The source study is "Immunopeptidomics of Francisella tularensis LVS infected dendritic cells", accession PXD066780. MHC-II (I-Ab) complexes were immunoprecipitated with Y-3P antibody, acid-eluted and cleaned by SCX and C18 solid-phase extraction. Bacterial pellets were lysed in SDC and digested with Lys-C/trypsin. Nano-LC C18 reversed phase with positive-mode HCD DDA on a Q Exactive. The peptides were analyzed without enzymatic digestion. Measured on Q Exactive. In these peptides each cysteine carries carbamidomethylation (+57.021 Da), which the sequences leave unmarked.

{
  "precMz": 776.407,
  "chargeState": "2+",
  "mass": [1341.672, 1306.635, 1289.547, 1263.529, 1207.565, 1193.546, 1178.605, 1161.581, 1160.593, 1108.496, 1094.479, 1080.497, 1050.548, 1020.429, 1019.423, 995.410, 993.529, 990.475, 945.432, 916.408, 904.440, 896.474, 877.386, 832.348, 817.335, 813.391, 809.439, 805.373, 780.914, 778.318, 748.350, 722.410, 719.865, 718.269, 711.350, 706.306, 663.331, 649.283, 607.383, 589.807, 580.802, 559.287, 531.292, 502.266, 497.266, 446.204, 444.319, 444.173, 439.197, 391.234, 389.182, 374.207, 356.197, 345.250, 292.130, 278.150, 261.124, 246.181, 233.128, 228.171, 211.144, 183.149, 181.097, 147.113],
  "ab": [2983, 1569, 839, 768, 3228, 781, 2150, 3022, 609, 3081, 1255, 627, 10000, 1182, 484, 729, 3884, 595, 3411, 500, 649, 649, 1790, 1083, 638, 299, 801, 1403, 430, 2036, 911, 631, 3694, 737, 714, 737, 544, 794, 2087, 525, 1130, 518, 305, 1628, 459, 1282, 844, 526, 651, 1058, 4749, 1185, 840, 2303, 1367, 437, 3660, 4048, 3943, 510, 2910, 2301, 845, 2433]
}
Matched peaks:
- y1 +K, 147.113
- y2 +V, 246.181
- y3 +V, 345.250
- y4 +V, 444.319
- y5 +Y, 607.383
- y6 +D, 722.410
- y7 +S, 809.439
- y8 +S, 896.474
- y9 +P, 993.529
- y9^2, 497.266
- y10 +G, 1050.548
- y11 +Q, 1178.605
- y11^2, 589.807
- y12 +Y, 1341.672
- y13^2 +P, 719.865
- b2 +IP, 211.144
- b3 +Y, 374.207
- b4 +Q, 502.266
- b5 +G, 559.287
- b9, 945.432
- b10 +Y, 1108.496
- b11 +V, 1207.565
- b12 +V, 1306.635
- y2-H2O, 228.171
- y11-H2O, 1160.593
- y11-NH3, 1161.581
- y11-H2O^2, 580.802
- y13-NH3^2, 711.350
- b3-H2O, 356.197
- a2, 183.149
- a5, 531.292
- a10, 1080.497
- internal-PY-CO, 233.128
- internal-PY, 261.124
- internal-YQ, 292.130
- internal-PYQ, 389.182
- internal-PYQG, 446.204
- internal-PSSDYV, 649.283
Candidate sequences:
  IPYQGPSSDYVVVK (confidence 0.99)
Mods: none
Calculated monoisotopic mass: 1550.7981 Da
Share of listed intensity explained: 79%
Bonds covered: 13 of 13
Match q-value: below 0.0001
Protein match: Sortilin-related receptor (Sorl1, O88307)
Taxon: Mus musculus
Measured neutral mass: 1550.799 Da
Stretches of unproven order: none